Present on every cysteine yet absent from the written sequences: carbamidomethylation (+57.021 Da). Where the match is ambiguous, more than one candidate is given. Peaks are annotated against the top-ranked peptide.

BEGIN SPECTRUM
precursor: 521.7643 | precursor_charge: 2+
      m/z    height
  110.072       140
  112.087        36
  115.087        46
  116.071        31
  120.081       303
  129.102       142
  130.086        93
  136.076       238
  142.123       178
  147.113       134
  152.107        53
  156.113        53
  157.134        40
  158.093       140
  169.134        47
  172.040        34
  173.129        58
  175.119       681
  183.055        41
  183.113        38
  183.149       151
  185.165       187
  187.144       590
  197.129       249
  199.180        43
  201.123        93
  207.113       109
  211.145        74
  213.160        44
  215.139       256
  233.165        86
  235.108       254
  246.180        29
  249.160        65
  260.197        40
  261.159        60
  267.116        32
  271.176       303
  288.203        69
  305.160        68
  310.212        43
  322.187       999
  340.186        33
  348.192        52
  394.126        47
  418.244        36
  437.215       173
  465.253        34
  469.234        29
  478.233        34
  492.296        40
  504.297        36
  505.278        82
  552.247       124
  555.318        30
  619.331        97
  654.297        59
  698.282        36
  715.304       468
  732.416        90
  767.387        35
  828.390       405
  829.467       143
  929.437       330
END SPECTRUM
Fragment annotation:
y1: 175.119
y2: 322.187
y3: 437.215
y4: 552.247
y5: 715.304
y6: 828.390
y7: 929.437
b2: 215.139
y1-NH3: 158.093
y2-NH3: 305.160
y5-NH3: 698.282
b2-H2O: 197.129
b3-H2O: 310.212
a2: 187.144
internal YDD: 394.126
imm(R-NH3): 112.087
imm(F): 120.081
imm(Y): 136.076
ID: ITIYDDFR
Confidence: near certain
PTMs: none | Precursor mass error: +0.9 ppm | Bonds covered: 7 of 7 | Measured neutral mass: 1041.514 Da

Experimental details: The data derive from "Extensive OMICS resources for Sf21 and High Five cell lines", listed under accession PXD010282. Species in the dataset: Spodoptera frugiperda and Trichoplusia ni. Sample details: strain: Sf21; material: cells; extract: tryptic peptides, high pH reversed-phase prefractionated; method: MaxQuant Andromeda peak list, HCD FTMS. Digestion enzyme: trypsin. Charge deconvolution was applied to those fragments whose charge was readable.